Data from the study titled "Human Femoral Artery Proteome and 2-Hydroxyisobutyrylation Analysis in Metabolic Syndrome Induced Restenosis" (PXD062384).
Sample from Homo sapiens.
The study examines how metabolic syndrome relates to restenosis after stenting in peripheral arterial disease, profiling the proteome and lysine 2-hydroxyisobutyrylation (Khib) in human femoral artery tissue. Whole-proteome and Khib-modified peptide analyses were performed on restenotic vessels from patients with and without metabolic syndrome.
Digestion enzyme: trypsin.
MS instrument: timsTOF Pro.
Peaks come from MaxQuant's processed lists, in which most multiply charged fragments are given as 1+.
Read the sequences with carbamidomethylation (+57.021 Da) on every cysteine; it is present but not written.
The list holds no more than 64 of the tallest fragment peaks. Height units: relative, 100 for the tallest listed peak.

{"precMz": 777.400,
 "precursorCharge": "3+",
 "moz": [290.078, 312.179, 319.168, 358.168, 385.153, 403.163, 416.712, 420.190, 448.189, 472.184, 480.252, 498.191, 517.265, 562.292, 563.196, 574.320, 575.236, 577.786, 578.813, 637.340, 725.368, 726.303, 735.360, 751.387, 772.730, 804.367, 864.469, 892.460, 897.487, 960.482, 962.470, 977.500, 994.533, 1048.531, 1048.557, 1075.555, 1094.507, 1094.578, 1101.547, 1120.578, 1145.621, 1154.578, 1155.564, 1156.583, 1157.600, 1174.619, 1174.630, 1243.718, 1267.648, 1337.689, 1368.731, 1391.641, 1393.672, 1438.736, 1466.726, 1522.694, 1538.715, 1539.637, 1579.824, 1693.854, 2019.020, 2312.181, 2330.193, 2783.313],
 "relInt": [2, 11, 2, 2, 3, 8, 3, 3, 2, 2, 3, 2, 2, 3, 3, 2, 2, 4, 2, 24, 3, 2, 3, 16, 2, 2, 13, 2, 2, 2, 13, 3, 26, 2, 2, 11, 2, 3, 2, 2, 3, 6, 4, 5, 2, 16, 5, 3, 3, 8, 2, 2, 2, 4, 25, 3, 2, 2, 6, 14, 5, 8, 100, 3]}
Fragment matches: 1337.689 y(11), 1693.854 y(14) +DIQ, 319.168 b(5)²⁺, 1466.726 b(12), 962.470 b(16)-H2O²⁺, 1438.736 a(12), 2330.193 precursor
Candidate peptides:
- HELKEDIQLLSCRM[Oxidation]TALEK, probability 0.60
- something unlisted, probability 0.40